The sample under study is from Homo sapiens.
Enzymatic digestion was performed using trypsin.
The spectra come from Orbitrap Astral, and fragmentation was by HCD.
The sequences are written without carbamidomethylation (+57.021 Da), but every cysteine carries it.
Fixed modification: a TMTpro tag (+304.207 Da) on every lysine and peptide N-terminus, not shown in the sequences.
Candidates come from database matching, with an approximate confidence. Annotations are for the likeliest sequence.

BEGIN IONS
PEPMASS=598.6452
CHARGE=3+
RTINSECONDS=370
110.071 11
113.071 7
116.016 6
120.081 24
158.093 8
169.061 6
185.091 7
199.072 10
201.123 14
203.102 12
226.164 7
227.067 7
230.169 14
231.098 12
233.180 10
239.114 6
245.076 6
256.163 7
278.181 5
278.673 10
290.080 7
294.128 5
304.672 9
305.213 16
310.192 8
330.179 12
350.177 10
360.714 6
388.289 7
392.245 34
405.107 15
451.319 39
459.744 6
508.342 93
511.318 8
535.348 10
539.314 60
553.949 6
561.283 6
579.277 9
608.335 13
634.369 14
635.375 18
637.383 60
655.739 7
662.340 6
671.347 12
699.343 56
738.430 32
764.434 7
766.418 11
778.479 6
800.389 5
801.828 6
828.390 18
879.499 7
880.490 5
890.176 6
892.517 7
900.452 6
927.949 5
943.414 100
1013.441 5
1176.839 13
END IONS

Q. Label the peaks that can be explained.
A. 120.08: imm F | 203.10: int TE-CO | 226.16: y1^2+ | 227.07: int ED-H2O | 231.10: int TE | 245.08: int ED | 290.08: int CE | 305.21: intact tag | 310.19: y3-H2O^2+ | 360.71: y4-H2O^2+ | 392.25: b1 | 405.11: int CED | 451.32: y1 | 508.34: y2 | 511.32: a2 | 539.31: b2 | 637.38: y3 | 671.35: a3 | 699.34: b3 | 738.43: y4 | 800.39: a4 | 828.39: b4 | 943.41: b5

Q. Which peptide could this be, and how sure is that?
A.
1. SFCEDLTEGK [0.99]

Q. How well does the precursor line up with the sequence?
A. theoretical_mz=598.6460; error=-1.4 ppm.

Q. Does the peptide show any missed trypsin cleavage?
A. No.